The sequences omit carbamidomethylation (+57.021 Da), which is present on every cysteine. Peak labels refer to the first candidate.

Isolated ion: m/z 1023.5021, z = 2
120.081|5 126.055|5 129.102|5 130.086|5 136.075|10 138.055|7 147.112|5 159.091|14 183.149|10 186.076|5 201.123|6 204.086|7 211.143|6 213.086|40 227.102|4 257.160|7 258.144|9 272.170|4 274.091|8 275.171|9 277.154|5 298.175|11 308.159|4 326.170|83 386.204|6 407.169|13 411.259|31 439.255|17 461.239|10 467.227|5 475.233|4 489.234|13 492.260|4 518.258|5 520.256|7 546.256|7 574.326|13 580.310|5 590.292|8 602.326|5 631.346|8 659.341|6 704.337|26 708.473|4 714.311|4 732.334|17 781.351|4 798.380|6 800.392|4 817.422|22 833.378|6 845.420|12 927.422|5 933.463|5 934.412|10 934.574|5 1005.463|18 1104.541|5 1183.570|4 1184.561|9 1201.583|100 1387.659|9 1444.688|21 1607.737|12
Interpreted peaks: 1201.583 [y(10)]; 326.170 [b(3)]; 213.086 [internal PD]; 411.259 [a(4)]; 704.337 [y(5)]; 817.422 [a(7)]; 1444.688 [y(12)]; 1005.463 [y(8)]; 732.334 [internal PDIYGW]; 439.255 [b(4)]; 159.091 [imm W]; 407.169 [internal YGW]; 574.326 [a(5)]; 489.234 [internal PDIY]; 845.420 [b(7)]; 1607.737 [y(13)]; 298.175 [a(3)]; 136.075 [imm Y]; 183.149 [a(2)]; 1184.561 [y(10)-NH3]; 1387.659 [y(11)]; 258.144 [y(2)-NH3]; 275.171 [y(2)]; 590.292 [y(4)]; 631.346 [a(6)]; 546.256 [internal PDIYG]; 520.256 [internal IYGW]; 257.160 [y(2)-H2O]; 833.378 [y(6)]; 659.341 [b(6)]; 386.204 [y(3)-H2O]; 211.143 [b(2)]; 147.112 [y(1)]; 602.326 [b(5)]; 129.102 [y(1)-H2O]; 277.154 [internal IY]; 1104.541 [y(9)]; 130.086 [y(1)-NH3]; 308.159 [b(3)-H2O]; 1183.570 [y(10)-H2O]
Sequence: LPDIYGWPVATENWEQK 0.99
PTMs: none | Calculated mass: 2044.9894 Da | Bond coverage: 13 of 16 | Protein: Neprilysin (MME, P08473) | Position in protein: 161-177 | Taxon: Homo sapiens | Observed mass: 2044.990 Da

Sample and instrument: Sample: Homo sapiens. The sample: material: urine; clinical group: healthy; extract: protein fraction (ultrafiltration retentate, digested); fraction: fraction 3-5; method: LC-MS/MS, Q Exactive. Fragmentation type: HCD.